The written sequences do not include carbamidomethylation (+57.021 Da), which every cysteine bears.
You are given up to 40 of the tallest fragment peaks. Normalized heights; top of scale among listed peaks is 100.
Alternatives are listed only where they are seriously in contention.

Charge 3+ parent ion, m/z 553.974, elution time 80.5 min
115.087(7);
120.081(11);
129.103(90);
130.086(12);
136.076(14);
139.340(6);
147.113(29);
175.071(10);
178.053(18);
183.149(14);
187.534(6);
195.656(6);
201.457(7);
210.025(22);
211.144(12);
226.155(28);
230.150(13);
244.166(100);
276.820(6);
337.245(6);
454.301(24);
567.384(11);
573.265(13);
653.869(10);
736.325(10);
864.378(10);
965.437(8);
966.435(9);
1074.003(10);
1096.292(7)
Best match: DSVRDYQTKIPLPK (0.99)
Theoretical neutral mass: 1658.8992 Da
Share of listed intensity explained: 75%
Bonds covered: 8 of 13
Protein: Uncharacterized protein (LtaPh_2719700, A0A640KKQ5)
Protein positions: 1232-1245
Measured neutral mass: 1658.900 Da
Interpreted peaks:
115.087(7) [unassigned];
120.081(11) [unassigned];
129.103(90) [y1-H2O];
130.086(12) [y1-NH3];
136.076(14) [Y immonium];
139.340(6) [unassigned];
147.113(29) [y1];
175.071(10) [a2];
178.053(18) [unassigned];
183.149(14) [int. IP-CO];
187.534(6) [unassigned];
195.656(6) [unassigned];
201.457(7) [unassigned];
210.025(22) [unassigned];
211.144(12) [int. IP];
226.155(28) [y2-H2O];
230.150(13) [int. TK];
244.166(100) [y2];
276.820(6) [unassigned];
337.245(6) [unassigned];
454.301(24) [y4];
567.384(11) [y5];
573.265(13) [b5];
653.869(10) [unassigned];
736.325(10) [b6];
864.378(10) [b7];
965.437(8) [b8];
966.435(9) [unassigned];
1074.003(10) [unassigned];
1096.292(7) [unassigned]

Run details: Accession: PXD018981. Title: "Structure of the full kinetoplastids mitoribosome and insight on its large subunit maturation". Organisms in this study: Leishmania tarentolae and Trypanosoma cruzi cruzi. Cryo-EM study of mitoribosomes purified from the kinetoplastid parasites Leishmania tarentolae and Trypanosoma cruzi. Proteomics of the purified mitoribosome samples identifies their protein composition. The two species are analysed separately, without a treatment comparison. The proteins were cleaved with trypsin. For these measurements the instrument was Q Exactive.